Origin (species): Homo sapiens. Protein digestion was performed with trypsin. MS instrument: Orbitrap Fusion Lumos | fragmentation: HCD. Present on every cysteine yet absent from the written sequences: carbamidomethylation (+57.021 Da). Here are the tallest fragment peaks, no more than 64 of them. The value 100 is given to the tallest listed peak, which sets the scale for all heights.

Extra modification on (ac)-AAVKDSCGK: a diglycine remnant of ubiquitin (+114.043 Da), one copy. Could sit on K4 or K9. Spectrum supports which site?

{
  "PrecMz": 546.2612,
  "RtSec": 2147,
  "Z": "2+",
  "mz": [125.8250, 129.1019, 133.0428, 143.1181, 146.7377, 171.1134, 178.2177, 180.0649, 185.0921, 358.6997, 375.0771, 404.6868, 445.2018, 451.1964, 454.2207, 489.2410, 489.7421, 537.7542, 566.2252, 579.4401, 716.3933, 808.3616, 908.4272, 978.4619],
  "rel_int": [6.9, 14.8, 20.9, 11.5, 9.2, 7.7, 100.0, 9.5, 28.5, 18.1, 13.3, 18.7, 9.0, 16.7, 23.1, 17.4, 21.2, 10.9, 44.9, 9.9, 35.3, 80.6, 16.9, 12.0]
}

Ion evidence (y4 at 451.1964 and y5 at 566.2252) fits K4, not K9. K4 bears the modification, and the peptide is (ac)-AAVK(gg)DSCGK.

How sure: 99%
Peak labels: y4 = 451.1964, y5 = 566.2252, y6 = 808.3616, y6++ = 404.6868, y7++ = 454.2207, y8 = 978.4619, y8++ = 489.7421, b2 = 185.0921, y1-H2O = 129.1019, prec-NH3++ = 537.7542, internal AV-CO = 143.1181, internal AV = 171.1134, internal K(gg)DS = 445.2018, imm. C(cam) = 133.0428